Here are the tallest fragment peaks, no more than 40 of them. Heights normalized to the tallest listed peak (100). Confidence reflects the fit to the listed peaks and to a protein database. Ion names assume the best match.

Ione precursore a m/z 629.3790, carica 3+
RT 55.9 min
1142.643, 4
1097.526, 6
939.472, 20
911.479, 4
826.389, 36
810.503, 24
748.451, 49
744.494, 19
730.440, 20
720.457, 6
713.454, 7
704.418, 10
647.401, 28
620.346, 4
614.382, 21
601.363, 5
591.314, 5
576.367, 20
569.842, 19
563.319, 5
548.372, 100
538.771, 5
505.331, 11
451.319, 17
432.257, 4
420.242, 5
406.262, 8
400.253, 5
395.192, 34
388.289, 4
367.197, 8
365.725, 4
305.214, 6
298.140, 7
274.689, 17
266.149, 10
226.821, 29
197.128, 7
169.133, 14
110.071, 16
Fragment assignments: PV-CO internal (169.13), PV internal (197.13), PPA internal (266.15), y2++ (274.69), PAE internal (298.14), intact tag (305.21), ATPP internal (367.20), PPAE internal (395.19), b1 (406.26), y1 (451.32), b2 (505.33), y2 (548.37), y8++ (569.84), b3 (576.37), PPAEPV internal (591.31), b4 (647.40), a5 (720.46), b5-H2O (730.44), y4 (744.49), b5 (748.45), b9 (1142.64)
Interpretation: [+304.2071]-TVAATPPAEPVPK[+304.2071] - 99%
PTMs: a TMTpro tag on the N-terminus and a TMTpro tag on K13
Formula: C74[13C]14H146N16[15N]4O24
Calculated monoisotopic mass: 1885.1170 Da
Explained intensity: 66%
Backbone bonds with an ion: 8 of 12
Neutral mass: 1885.115 Da
Residues the ladder does not order: P6-E9, P10-V11
Probably co-isolated: [+304.2071]-DQYDLHPVYK[+304.2071], 3+, precursor 629.35. Ions: y2 (614.38), y3 (713.45), y4 (810.50), b4 (826.39), b5 (939.47)

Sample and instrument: The digest was prepared with trypsin. Acquired on Orbitrap Fusion Lumos.